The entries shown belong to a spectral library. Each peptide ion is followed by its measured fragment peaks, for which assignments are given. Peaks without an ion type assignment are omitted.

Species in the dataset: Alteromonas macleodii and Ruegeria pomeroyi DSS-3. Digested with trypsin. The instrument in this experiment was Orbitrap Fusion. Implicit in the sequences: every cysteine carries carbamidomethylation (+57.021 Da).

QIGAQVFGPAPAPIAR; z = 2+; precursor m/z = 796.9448
* (996.5604 100) = y10
* (849.4926 84) = y9
* (1351.7479 46) = y14
* (792.4713 46) = y8
* (1095.6268 36) = y11
* (175.1188 34) = y1
* (214.1539 34) = a2
* (624.3803 33) = y6
* (481.2410 30) = b5-NH3
* (787.9432 27) = prec-H2O^2+
* (353.1812 26) = b4-NH3
* (257.1248 19) = internal GAQ
* (370.2078 18) = b4
* (242.1491 17) = b2
* (456.2935 15) = y4
* (1223.6887 15) = y12
* (282.1446 13) = b3-NH3
* (580.3107 11) = b6-NH3
* (299.1712 11) = b3
* (480.2585 10) = b5-H2O
* (228.1345 9) = internal QV
* (185.1286 9) = internal IA
* (200.1029 9) = internal AQ
* (171.1128 8) = internal IG
* (498.2663 8) = b5
* (352.1985 8) = b4-H2O
* (224.1390 8) = b2-H2O
* (157.1335 7) = internal IA-CO
* (169.0968 7) = internal PA
Confidence in the match: 0.99

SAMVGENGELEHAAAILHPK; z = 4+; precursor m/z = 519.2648
* (244.1650 100) = y2
* (203.1207 65) = internal MV-CO
* (159.0761 62) = b2
* (290.1161 40) = b3
* (187.0710 28) = internal GE
* (820.5045 24) = y8
* (479.2840 23) = y9^2+
* (226.1543 21) = y2-H2O
* (749.4648 20) = y7
* (843.4344 19) = y16^2+
* (381.2246 18) = y3
* (600.3472 17) = y11^2+
* (693.3796 17) = y13^2+
* (957.5573 15) = y9
* (231.1155 15) = internal MV
* (494.3091 15) = y4
* (678.4326 14) = y6
* (834.9210 12) = y16-NH3^2+
* (301.1133 11) = internal GEN
* (742.3889 11) = y14-NH3^2+ M+1
* (741.8892 10) = y14-NH3^2+
* (607.3914 10) = y5
* (235.1191 8) = internal HP
* (157.0969 8) = internal VG
* (389.1834 7) = b4
* (380.1927 7) = internal LEH
* (1086.6039 7) = y10
* (543.8052 7) = y10^2+
* (267.1077 7) = internal EH
* (251.1496 7) = internal LH
* (209.1029 6) = internal HA
* (172.0712 6) = internal NG
* (203.0844 6) = internal AM
* (363.2139 6) = y3-H2O
* (249.0975 5) = internal EH-H2O
* (283.1031 5) = internal GEN-H2O
* (361.1895 5) = a4
* (175.0894 5) = internal AM-CO
* (364.2344 4) = internal ILH
* (664.8689 4) = y12^2+
* (435.2713 4) = internal AILH
Confidence in the match: 0.99

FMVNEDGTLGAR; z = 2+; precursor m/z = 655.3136
* (251.1209 100) = a2
* (932.4415 49) = y9
* (279.1159 46) = b2
* (1031.5107 41) = y10
* (574.3311 34) = y6
* (689.3566 23) = y7
* (818.4002 19) = y8
* (175.1189 12) = y1
* (171.1126 9) = internal LG
* (303.1771 9) = y3
* (915.4166 7) = y9-NH3
* (416.2615 7) = y4
* (186.1234 6) = internal VN-CO
* (214.1181 6) = internal VN
* (231.1140 4) = internal MV
* (800.3893 4) = y8-H2O
* (244.0928 4) = internal NE
* (1162.5508 4) = y11
* (286.1508 3) = y3-NH3
Confidence in the match: 0.99

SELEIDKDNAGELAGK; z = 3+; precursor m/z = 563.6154
* (217.0817 100) = b2
* (189.0868 91) = a2
* (215.1389 42) = internal EL-CO
* (204.1341 41) = y2
* (243.1336 40) = internal EL
* (275.1710 35) = y3
* (874.4250 25) = y9
* (615.8188 24) = y12^2+
* (574.3188 24) = y6
* (559.2778 21) = y11^2+
* (736.8815 20) = y14^2+
* (388.2548 20) = y4
* (680.3408 18) = y13^2+
* (1117.5471 15) = y11
* (501.7645 15) = y10^2+
* (759.3989 14) = y8
* (671.3342 14) = y13-H2O^2+
* (244.1292 12) = internal DK
* (645.3556 12) = y7
* (330.1652 12) = b3
* (1002.5184 9) = y10
* (186.1234 9) = y2-H2O
* (225.1226 6) = internal EL-H2O
* (607.3120 6) = y12-NH3^2+
* (517.2993 5) = y5
* (459.2084 5) = b4
* (199.0713 5) = b2-H2O
* (300.1551 4) = internal GEL
* (1230.6284 4) = y12
* (312.1537 4) = b3-H2O
* (187.0716 4) = internal GE
* (472.2422 4) = internal IDKD
* (728.3676 4) = y14-NH3^2+
* (1100.5233 4) = y11-NH3
* (201.1228 4) = internal ID-CO
* (187.1075 3) = y2-NH3
* (359.1556 3) = internal DKD
* (550.7640 3) = y11-NH3^2+
* (606.8131 3) = y12-H2O^2+
* (229.1177 3) = internal ID
* (857.3965 3) = y9-NH3
* (493.2484 3) = y10-NH3^2+
Confidence in the match: 0.99

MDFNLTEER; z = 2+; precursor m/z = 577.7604
* (534.2519 100) = y4
* (247.0746 83) = b2
* (175.1189 77) = y1
* (761.3786 73) = y6
* (908.4467 71) = y7
* (647.3345 63) = y5
* (304.1613 62) = y2
* (1023.4735 57) = y8
* (187.1441 54) = internal LT-CO
* (219.0798 39) = a2
* (262.1188 26) = internal FN
* (433.2040 25) = y3
* (215.1389 23) = internal LT
* (744.3512 22) = y6-NH3
* (158.0924 15) = y1-NH3
* (1006.4503 14) = y8-NH3
* (394.1426 13) = b3
* (287.1350 11) = y2-NH3
* (377.1448 10) = internal DFN
* (517.2274 7) = y4-NH3
* (197.1284 7) = internal LT-H2O
* (490.2272 7) = internal DFNL
Confidence in the match: 0.99